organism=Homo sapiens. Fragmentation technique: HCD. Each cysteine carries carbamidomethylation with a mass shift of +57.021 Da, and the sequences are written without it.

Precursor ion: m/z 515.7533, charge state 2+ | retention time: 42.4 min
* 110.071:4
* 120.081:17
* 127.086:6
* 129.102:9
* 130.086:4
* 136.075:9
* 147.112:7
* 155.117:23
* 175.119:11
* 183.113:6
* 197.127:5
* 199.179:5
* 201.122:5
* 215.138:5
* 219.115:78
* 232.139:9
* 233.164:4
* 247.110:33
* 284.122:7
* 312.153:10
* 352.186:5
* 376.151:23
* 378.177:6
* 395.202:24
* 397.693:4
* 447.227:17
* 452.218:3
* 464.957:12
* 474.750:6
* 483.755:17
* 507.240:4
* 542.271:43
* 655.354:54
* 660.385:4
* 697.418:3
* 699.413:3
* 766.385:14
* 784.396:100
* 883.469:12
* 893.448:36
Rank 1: M[Oxidation]VELFYGR
Match confidence: secure
Close rivals: none in contention
Mods: oxidation on M1; Mass error: -3.2 ppm; Explained intensity: 73%; Backbone bonds with an ion: 7 of 7; Protein: Ubiquitin carboxyl-terminal hydrolase 25 (USP25, Q9UHP3); Measured neutral mass: 1029.492 Da; Order not fixed by the main ion series: none
Annotation:
y1 175.119
y2 232.139
y3 395.202
y4 542.271
y5 655.354
y6 784.396
y7 883.469
b2 247.110
b3 376.151
y3-NH3 378.177
y6-H2O 766.385
b2-CH4SO 183.113
b3-CH4SO 312.153
a2 219.115
prec-CH4SO++ 483.755
prec-NH3++ 507.240
imm(F) 120.081
imm(Y) 136.075